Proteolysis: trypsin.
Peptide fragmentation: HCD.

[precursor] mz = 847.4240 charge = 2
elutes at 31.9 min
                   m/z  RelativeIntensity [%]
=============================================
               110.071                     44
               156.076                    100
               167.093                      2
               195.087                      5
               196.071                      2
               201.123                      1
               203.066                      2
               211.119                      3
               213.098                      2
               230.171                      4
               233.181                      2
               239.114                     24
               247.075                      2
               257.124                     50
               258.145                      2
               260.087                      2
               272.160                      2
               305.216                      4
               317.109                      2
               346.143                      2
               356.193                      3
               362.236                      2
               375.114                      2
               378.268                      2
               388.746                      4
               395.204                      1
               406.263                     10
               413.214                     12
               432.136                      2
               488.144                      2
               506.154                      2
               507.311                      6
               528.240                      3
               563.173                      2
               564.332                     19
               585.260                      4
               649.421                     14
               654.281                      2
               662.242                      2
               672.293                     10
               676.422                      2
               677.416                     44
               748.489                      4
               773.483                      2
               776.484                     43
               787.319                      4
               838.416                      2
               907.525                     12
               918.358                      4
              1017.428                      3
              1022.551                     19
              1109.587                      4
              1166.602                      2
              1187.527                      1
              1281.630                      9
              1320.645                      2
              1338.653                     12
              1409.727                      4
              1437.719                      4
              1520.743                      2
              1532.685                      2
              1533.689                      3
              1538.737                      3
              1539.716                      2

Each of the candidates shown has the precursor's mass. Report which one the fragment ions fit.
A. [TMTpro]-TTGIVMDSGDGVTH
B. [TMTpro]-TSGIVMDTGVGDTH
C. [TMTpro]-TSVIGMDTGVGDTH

Answer A: [TMTpro]-TTGIVMDSGDGVTH.

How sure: very high
Ions assigned: 156.076: y(1), 257.124: y(2), 677.416: b(4), 110.071: imm(H), 776.484: b(5), 239.114: y(2)-H2O, 564.332: b(3), 1022.551: b(7), 649.421: a(4), 1338.653: b(11), 907.525: b(6), 413.214: y(4), 406.263: b(1), 672.293: y(7), 1281.630: b(10), 507.311: b(2), 918.358: y(9), 1437.719: b(12), 1109.587: b(8), 748.489: a(5), 1409.727: a(12), 787.319: y(8), 305.216: whole tag, 585.260: y(6), 1017.428: y(10), 356.193: y(3), 528.240: y(5), 247.075: internal-MD, 346.143: internal-VMD, 1520.743: b(13)-H2O, 1166.602: b(9), 838.416: precursor-H2O(2+), 258.145: internal-GVT, 654.281: y(7)-H2O, 317.109: internal-SGDG, 378.268: a(1), 1320.645: b(11)-H2O, 272.160: internal-TGI, 375.114: internal-DSGD, 260.087: internal-DSG, 203.066: internal-DS, 1187.527: y(12), 395.204: y(4)-H2O, 201.123: internal-VT